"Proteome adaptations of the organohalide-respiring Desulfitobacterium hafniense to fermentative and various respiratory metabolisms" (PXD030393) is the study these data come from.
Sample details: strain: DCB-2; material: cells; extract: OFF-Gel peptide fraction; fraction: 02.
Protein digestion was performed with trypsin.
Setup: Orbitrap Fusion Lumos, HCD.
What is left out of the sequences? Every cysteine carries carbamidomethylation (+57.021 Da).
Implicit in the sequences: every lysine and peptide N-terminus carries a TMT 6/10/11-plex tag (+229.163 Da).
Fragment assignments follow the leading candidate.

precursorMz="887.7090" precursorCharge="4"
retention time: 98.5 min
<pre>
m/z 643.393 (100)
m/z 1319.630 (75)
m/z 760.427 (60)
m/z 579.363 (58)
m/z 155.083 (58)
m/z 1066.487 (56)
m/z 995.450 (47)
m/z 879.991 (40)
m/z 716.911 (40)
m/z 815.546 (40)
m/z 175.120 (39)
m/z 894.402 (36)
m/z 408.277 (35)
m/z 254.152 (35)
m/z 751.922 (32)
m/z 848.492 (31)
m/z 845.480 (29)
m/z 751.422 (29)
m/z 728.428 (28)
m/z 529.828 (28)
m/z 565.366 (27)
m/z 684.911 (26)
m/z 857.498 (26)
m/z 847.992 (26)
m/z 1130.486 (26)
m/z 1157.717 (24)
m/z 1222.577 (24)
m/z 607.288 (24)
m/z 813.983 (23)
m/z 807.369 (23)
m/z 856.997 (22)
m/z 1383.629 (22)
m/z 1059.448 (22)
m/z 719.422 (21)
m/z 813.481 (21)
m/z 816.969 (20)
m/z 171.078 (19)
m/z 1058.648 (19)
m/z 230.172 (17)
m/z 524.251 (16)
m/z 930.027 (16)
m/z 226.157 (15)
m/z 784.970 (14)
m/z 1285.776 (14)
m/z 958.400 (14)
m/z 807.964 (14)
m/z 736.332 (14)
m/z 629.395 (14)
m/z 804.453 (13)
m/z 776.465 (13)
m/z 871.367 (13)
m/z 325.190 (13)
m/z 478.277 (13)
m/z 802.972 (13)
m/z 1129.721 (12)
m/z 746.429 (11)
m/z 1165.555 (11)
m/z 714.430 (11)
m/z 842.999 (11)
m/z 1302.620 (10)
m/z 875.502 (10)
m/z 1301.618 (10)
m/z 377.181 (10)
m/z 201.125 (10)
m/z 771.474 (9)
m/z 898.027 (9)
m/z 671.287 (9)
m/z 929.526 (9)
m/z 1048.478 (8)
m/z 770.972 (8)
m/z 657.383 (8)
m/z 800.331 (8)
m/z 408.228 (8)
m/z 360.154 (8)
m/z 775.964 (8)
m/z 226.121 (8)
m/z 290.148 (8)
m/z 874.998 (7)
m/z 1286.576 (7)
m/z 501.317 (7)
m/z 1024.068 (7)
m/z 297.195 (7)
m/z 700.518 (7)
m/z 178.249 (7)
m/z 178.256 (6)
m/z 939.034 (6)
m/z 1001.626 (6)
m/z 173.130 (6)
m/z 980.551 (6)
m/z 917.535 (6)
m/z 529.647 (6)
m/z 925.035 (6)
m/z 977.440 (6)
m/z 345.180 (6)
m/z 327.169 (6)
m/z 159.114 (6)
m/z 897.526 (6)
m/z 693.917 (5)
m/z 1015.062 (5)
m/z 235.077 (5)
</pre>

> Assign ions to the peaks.
175.12 y1 +R, 290.15 y2 +D, 377.18 y3 +S, 524.25 y4 +F, 671.29 y5 +M[Oxidation], 800.33 y6 +E, 871.37 y7 +A, 958.40 y8 +S, 1059.45 y9 +T, 1130.49 y10 +A, 1286.58 y12 +GV, 1383.63 y13 +P, 700.52 b2 +LK, 815.55 b3 +D, 408.28 b3^2, 1001.63 b4 +W, 501.32 b4^2, 1058.65 b5 +G, 529.83 b5^2, 1157.72 b6 +V, 579.36 b6^2, 1285.78 b7 +Q, 643.39 b7^2, 716.91 b8^2 +M[Oxidation], 760.43 b9^2 +S, 816.97 b10^2 +L, 845.48 b11^2 +G, 360.15 y3-NH3, 607.29 y5-CH4SO, 736.33 y6-CH4SO, 807.37 y7-CH4SO, 894.40 y8-CH4SO, 995.45 y9-CH4SO, 1066.49 y10-CH4SO, 1165.56 y11-CH4SO, 1222.58 y12-CH4SO, 1319.63 y13-CH4SO, 751.42 b9-H2O^2, 807.96 b10-H2O^2, 879.99 b12-H2O^2, 929.53 b13-H2O^2, 930.03 b13-NH3^2, 980.55 b14-NH3^2, 1129.72 a6, 155.08 internal PG, 173.13 internal SL-CO, 201.13 internal SL, 235.08 internal M[Oxidation]S, 254.15 internal PGV, 325.19 internal PGVA, 345.18 internal SLGS, 230.17 cleaved tag, 751.92 b9-H2O^2 M+1

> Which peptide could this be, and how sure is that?
LKDWGVQM[Oxidation]SLGSVTSTPGVATSAEM[Oxidation]FSDR
Est. probability: 0.99